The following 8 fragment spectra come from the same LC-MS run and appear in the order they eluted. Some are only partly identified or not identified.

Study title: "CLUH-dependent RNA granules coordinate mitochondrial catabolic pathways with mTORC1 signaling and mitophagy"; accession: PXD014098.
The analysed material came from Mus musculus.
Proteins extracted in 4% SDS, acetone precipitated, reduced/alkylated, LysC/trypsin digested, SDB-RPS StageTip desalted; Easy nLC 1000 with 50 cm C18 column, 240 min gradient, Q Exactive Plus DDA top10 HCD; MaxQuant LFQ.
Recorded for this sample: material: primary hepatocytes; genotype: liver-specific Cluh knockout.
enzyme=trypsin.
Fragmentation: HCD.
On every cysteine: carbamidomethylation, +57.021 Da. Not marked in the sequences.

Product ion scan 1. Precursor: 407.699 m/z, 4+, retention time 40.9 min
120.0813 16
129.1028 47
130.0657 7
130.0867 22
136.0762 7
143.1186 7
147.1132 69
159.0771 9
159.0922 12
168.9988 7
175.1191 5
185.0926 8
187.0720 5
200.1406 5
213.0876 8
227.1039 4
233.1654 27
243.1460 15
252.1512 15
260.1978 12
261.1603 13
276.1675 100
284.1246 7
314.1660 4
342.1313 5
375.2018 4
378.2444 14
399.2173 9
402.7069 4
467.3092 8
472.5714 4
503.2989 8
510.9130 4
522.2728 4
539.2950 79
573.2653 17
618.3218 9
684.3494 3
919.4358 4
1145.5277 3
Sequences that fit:
- PDAAKPEDWDERAK: very strong
Peak assignments:
120.0813 16 ?
129.1028 47 y1-H2O
130.0657 7 ?
130.0867 22 y1-NH3
136.0762 7 ?
143.1186 7 ?
147.1132 69 y1
159.0771 9 ?
159.0922 12 imm. W
168.9988 7 ?
175.1191 5 ?
185.0926 8 a2
187.0720 5 ?
200.1406 5 y2-H2O
213.0876 8 b2
227.1039 4 ?
233.1654 27 ?
243.1460 15 y4-H2O²⁺
252.1512 15 y4²⁺
260.1978 12 ?
261.1603 13 ?
276.1675 100 ?
284.1246 7 b3
314.1660 4 ?
342.1313 5 int. PED
375.2018 4 ?
378.2444 14 ?
399.2173 9 ?
402.7069 4 y6²⁺
467.3092 8 ?
472.5714 4 y12³⁺
503.2989 8 y4
510.9130 4 y13³⁺
522.2728 4 ?
539.2950 79 ?
573.2653 17 y9²⁺
618.3218 9 y5
684.3494 3 ?
919.4358 4 y7
1145.5277 3 y9

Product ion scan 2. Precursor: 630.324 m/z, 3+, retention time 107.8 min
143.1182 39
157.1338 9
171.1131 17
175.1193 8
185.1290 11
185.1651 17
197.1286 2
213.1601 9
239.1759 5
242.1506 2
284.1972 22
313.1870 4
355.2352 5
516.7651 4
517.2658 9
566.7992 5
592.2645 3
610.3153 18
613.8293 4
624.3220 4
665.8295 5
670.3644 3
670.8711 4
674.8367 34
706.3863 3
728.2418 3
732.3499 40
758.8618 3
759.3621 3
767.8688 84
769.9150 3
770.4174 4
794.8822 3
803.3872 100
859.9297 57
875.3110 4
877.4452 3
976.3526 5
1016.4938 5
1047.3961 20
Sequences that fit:
- GILAADESVGTMGNRLQ[+0.9840]R: weak
- GILAADESVGTMGN[+0.9840]RLQR: weak
The doubt is over which residue is modified.
Peak assignments, taking the likeliest candidate:
143.1182 39 a2
157.1338 9 int. LA-CO
171.1131 17 b2
175.1193 8 y1
185.1290 11 int. LA
185.1651 17 ?
197.1286 2 ?
213.1601 9 ?
239.1759 5 ?
242.1506 2 ?
284.1972 22 b3
313.1870 4 ?
355.2352 5 b4
516.7651 4 ?
517.2658 9 y9²⁺
566.7992 5 y10²⁺
592.2645 3 ?
610.3153 18 y11²⁺
613.8293 4 ?
624.3220 4 p-H2O³⁺
665.8295 5 y12-H2O²⁺
670.3644 3 y5-NH3
670.8711 4 ?
674.8367 34 y12²⁺
706.3863 3 ?
728.2418 3 ?
732.3499 40 y13²⁺
758.8618 3 y14-H2O²⁺
759.3621 3 y14-NH3²⁺
767.8688 84 y14²⁺
769.9150 3 ?
770.4174 4 ?
794.8822 3 ?
803.3872 100 y15²⁺
859.9297 57 y16²⁺
875.3110 4 ?
877.4452 3 ?
976.3526 5 ?
1016.4938 5 y9-NH3
1047.3961 20 ?

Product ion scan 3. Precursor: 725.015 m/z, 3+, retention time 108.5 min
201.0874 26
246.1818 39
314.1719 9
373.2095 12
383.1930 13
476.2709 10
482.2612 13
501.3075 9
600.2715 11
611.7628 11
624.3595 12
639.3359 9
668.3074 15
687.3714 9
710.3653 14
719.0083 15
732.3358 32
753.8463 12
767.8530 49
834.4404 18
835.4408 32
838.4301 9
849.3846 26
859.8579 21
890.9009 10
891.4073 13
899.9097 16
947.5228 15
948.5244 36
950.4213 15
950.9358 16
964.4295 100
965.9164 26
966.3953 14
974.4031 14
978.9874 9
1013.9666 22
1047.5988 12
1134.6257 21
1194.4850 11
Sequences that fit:
- M[+15.9949]S[-18.0106]GSGRELGEYGLQAYTEVK: very weak
- M[+15.9949]SGSGRELGE[-18.0106]YGLQAYTEVK: very weak
The doubt is over which residue is modified.
Peak assignments, taking the likeliest candidate:
201.0874 26 ?
246.1818 39 y2
314.1719 9 ?
373.2095 12 ?
383.1930 13 ?
476.2709 10 y4
482.2612 13 ?
501.3075 9 ?
600.2715 11 ?
611.7628 11 b12²⁺
624.3595 12 ?
639.3359 9 y5
668.3074 15 b13²⁺
687.3714 9 ?
710.3653 14 ?
719.0083 15 p-H2O³⁺
732.3358 32 b14²⁺
753.8463 12 ?
767.8530 49 b15²⁺
834.4404 18 ?
835.4408 32 ?
838.4301 9 y7
849.3846 26 b16²⁺
859.8579 21 ?
890.9009 10 b17-H2O²⁺
891.4073 13 b17-H2O²⁺ 13C
899.9097 16 b17²⁺
947.5228 15 ?
948.5244 36 ?
950.4213 15 ?
950.9358 16 ?
964.4295 100 b18²⁺
965.9164 26 ?
966.3953 14 ?
974.4031 14 ?
978.9874 9 y18²⁺
1013.9666 22 b19²⁺
1047.5988 12 ?
1134.6257 21 ?
1194.4850 11 ?

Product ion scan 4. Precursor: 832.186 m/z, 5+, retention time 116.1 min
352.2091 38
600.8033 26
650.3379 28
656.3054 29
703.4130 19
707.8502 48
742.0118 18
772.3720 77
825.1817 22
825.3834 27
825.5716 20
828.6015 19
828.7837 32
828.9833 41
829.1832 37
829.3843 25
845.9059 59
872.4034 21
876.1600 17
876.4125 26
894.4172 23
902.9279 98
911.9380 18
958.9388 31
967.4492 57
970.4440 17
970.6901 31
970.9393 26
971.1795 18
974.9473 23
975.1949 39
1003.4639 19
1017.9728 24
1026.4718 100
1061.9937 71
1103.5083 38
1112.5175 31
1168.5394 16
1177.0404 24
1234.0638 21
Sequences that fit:
- FLEEHPGGEEVLREQ[+0.9840]AGGDATENFEDVGHSTDARELSK: weak
Peak assignments:
352.2091 38 y6²⁺
600.8033 26 y11²⁺
650.3379 28 y12²⁺
656.3054 29 b5
703.4130 19 y6
707.8502 48 y13²⁺
742.0118 18 b21³⁺
772.3720 77 y14²⁺
825.1817 22 ?
825.3834 27 ?
825.5716 20 ?
828.6015 19 ?
828.7837 32 p-NH3⁵⁺
828.9833 41 p-NH3⁵⁺ 13C
829.1832 37 p-NH3⁵⁺ 13C2
829.3843 25 p-NH3⁵⁺ 13C3
845.9059 59 y15²⁺
872.4034 21 ?
876.1600 17 ?
876.4125 26 b15²⁺
894.4172 23 y16-NH3²⁺
902.9279 98 y16²⁺
911.9380 18 b16²⁺
958.9388 31 y17-NH3²⁺
967.4492 57 y17²⁺
970.4440 17 ?
970.6901 31 ?
970.9393 26 ?
971.1795 18 ?
974.9473 23 ?
975.1949 39 ?
1003.4639 19 ?
1017.9728 24 y18²⁺
1026.4718 100 b19²⁺
1061.9937 71 b20²⁺
1103.5083 38 b21-H2O²⁺
1112.5175 31 b21²⁺
1168.5394 16 ?
1177.0404 24 b22²⁺
1234.0638 21 b23²⁺

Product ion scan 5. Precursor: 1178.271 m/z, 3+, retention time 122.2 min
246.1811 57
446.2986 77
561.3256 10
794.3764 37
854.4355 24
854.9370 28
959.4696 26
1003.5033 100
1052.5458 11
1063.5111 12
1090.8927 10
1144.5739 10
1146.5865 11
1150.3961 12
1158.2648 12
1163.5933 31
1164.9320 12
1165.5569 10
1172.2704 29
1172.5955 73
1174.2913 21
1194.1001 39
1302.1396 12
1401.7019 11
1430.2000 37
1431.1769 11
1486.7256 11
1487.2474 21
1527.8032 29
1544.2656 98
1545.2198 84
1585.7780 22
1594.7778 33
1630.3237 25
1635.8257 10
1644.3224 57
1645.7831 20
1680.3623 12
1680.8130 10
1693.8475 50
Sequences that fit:
- YVSSLTEEISRRGAGTP[+15.9949]GQPGQVSQQELDTVVK: weak
Peak assignments:
246.1811 57 y2
446.2986 77 y4
561.3256 10 y5
794.3764 37 ?
854.4355 24 b16²⁺
854.9370 28 b16²⁺ 13C
959.4696 26 ?
1003.5033 100 b19²⁺
1052.5458 11 ?
1063.5111 12 ?
1090.8927 10 y31³⁺
1144.5739 10 b22²⁺
1146.5865 11 y10
1150.3961 12 ?
1158.2648 12 ?
1163.5933 31 ?
1164.9320 12 ?
1165.5569 10 ?
1172.2704 29 p-H2O³⁺
1172.5955 73 p-NH3³⁺
1174.2913 21 ?
1194.1001 39 b23²⁺
1302.1396 12 ?
1401.7019 11 ?
1430.2000 37 b27²⁺
1431.1769 11 ?
1486.7256 11 b28²⁺
1487.2474 21 ?
1527.8032 29 y14
1544.2656 98 b29²⁺
1545.2198 84 ?
1585.7780 22 b30-H2O²⁺
1594.7778 33 b30²⁺
1630.3237 25 ?
1635.8257 10 y31²⁺
1644.3224 57 b31²⁺
1645.7831 20 ?
1680.3623 12 ?
1680.8130 10 ?
1693.8475 50 b32²⁺

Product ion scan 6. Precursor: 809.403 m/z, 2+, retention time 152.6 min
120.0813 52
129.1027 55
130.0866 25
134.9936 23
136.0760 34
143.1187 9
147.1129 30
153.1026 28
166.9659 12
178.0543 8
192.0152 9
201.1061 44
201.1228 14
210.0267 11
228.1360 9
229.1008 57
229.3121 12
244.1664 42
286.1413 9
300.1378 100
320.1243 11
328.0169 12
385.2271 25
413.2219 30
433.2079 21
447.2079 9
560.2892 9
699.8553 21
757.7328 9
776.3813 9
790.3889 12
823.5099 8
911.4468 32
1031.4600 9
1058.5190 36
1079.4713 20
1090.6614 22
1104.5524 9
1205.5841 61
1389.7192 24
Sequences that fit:
- PMAIFFTSGTTGYPK: very strong
Peak assignments:
120.0813 52 imm. F
129.1027 55 y1-H2O
130.0866 25 y1-NH3
134.9936 23 ?
136.0760 34 imm. Y
143.1187 9 ?
147.1129 30 y1
153.1026 28 ?
166.9659 12 ?
178.0543 8 ?
192.0152 9 ?
201.1061 44 a2
201.1228 14 ?
210.0267 11 ?
228.1360 9 ?
229.1008 57 b2
229.3121 12 ?
244.1664 42 y2
286.1413 9 ?
300.1378 100 b3
320.1243 11 ?
328.0169 12 ?
385.2271 25 a4
413.2219 30 b4
433.2079 21 ?
447.2079 9 ?
560.2892 9 b5
699.8553 21 ?
757.7328 9 ?
776.3813 9 ?
790.3889 12 b7-H2O
823.5099 8 ?
911.4468 32 y9
1031.4600 9 ?
1058.5190 36 y10
1079.4713 20 ?
1090.6614 22 ?
1104.5524 9 ?
1205.5841 61 y11
1389.7192 24 ?

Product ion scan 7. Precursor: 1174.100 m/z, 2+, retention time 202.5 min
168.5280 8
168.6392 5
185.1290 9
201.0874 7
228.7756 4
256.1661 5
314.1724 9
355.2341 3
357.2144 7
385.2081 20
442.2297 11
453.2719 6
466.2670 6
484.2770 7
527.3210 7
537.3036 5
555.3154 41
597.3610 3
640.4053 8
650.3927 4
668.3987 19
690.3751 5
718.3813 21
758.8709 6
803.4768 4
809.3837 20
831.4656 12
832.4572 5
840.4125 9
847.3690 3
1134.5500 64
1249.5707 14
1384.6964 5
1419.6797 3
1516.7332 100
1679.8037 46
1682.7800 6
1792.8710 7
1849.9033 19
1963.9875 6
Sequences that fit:
- AIAELGIYPAVDPLDSTSRIMD: very strong
Peak assignments:
168.5280 8 ?
168.6392 5 ?
185.1290 9 b2
201.0874 7 int. AE
228.7756 4 ?
256.1661 5 b3
314.1724 9 int. IAE
355.2341 3 ?
357.2144 7 a4
385.2081 20 b4
442.2297 11 ?
453.2719 6 ?
466.2670 6 ?
484.2770 7 ?
527.3210 7 a6
537.3036 5 b6-H2O
555.3154 41 b6
597.3610 3 ?
640.4053 8 a7
650.3927 4 b7-H2O
668.3987 19 b7
690.3751 5 ?
718.3813 21 ?
758.8709 6 y14²⁺
803.4768 4 ?
809.3837 20 y7
831.4656 12 b8
832.4572 5 ?
840.4125 9 ?
847.3690 3 ?
1134.5500 64 y10
1249.5707 14 y11
1384.6964 5 ?
1419.6797 3 y13
1516.7332 100 y14
1679.8037 46 y15
1682.7800 6 ?
1792.8710 7 y16
1849.9033 19 y17
1963.9875 6 ?

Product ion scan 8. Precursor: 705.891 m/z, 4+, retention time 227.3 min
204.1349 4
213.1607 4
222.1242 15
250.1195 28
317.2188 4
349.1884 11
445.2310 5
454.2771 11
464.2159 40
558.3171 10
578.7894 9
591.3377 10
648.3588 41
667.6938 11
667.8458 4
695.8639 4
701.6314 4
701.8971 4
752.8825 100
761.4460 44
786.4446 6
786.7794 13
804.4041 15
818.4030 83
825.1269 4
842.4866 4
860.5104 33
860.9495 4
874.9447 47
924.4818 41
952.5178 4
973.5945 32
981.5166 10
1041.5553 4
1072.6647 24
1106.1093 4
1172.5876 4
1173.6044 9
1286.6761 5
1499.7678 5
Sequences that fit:
- LH[+15.9949]VDPEN[-17.0265]FRLLGNMIVIVLGHHLGK: weak
Peak assignments:
204.1349 4 y2
213.1607 4 int. IV
222.1242 15 ?
250.1195 28 ?
317.2188 4 y3
349.1884 11 ?
445.2310 5 b11³⁺
454.2771 11 y4
464.2159 40 ?
558.3171 10 ?
578.7894 9 ?
591.3377 10 y5
648.3588 41 y6
667.6938 11 ?
667.8458 4 ?
695.8639 4 b12²⁺
701.6314 4 p-NH3⁴⁺
701.8971 4 ?
752.8825 100 b13²⁺
761.4460 44 y7
786.4446 6 ?
786.7794 13 ?
804.4041 15 ?
818.4030 83 b14²⁺
825.1269 4 ?
842.4866 4 ?
860.5104 33 y8
860.9495 4 ?
874.9447 47 b15²⁺
924.4818 41 b16²⁺
952.5178 4 ?
973.5945 32 y9
981.5166 10 ?
1041.5553 4 ?
1072.6647 24 y10
1106.1093 4 ?
1172.5876 4 ?
1173.6044 9 ?
1286.6761 5 ?
1499.7678 5 ?